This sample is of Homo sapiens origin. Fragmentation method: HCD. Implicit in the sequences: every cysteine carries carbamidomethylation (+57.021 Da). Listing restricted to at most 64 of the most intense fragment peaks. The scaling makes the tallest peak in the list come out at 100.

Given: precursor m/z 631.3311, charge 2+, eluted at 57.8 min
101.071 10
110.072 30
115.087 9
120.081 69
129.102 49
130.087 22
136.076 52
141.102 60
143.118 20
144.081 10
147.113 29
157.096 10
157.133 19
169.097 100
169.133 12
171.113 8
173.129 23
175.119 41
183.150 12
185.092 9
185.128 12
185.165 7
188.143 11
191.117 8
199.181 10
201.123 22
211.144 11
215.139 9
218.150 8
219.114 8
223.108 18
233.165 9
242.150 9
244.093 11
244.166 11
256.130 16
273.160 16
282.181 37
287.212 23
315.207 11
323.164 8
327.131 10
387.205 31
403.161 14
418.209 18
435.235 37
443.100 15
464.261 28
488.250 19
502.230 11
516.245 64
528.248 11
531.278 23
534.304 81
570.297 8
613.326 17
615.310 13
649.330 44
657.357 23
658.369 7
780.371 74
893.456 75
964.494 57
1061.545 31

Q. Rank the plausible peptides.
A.
#1 LSPALMDVPYR 99%

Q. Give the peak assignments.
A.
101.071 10 ?
110.072 30 ?
115.087 9 ?
120.081 69 ?
129.102 49 ?
130.087 22 ?
136.076 52 immonium Y
141.102 60 ?
143.118 20 ?
144.081 10 ?
147.113 29 ?
157.096 10 ?
157.133 19 ?
169.097 100 ?
169.133 12 ?
171.113 8 ?
173.129 23 a2
175.119 41 y1
183.150 12 ?
185.092 9 ?
185.128 12 ?
185.165 7 ?
188.143 11 ?
191.117 8 ?
199.181 10 ?
201.123 22 b2
211.144 11 ?
215.139 9 ?
218.150 8 ?
219.114 8 ?
223.108 18 ?
233.165 9 ?
242.150 9 ?
244.093 11 ?
244.166 11 ?
256.130 16 int(SPA)
273.160 16 ?
282.181 37 int(PAL)
287.212 23 ?
315.207 11 ?
323.164 8 ?
327.131 10 ?
387.205 31 ?
403.161 14 ?
418.209 18 y3-NH3
435.235 37 y3
443.100 15 ?
464.261 28 ?
488.250 19 ?
502.230 11 ?
516.245 64 ?
528.248 11 int(PALMD)
531.278 23 y9++
534.304 81 y4
570.297 8 ?
613.326 17 ?
615.310 13 ?
649.330 44 y5
657.357 23 ?
658.369 7 ?
780.371 74 y6
893.456 75 y7
964.494 57 y8
1061.545 31 y9

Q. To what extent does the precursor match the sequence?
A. Calculation gives m/z 631.3341, hence an error of -4.7 ppm.

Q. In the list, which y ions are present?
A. y1, y3, y4, y5, y6, y7, y8 and y9.

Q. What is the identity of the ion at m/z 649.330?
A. m/z 649.330 is assigned as y5, that is, the last 5 residues (DVPYR), charge 1+.

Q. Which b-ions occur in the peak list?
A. b2.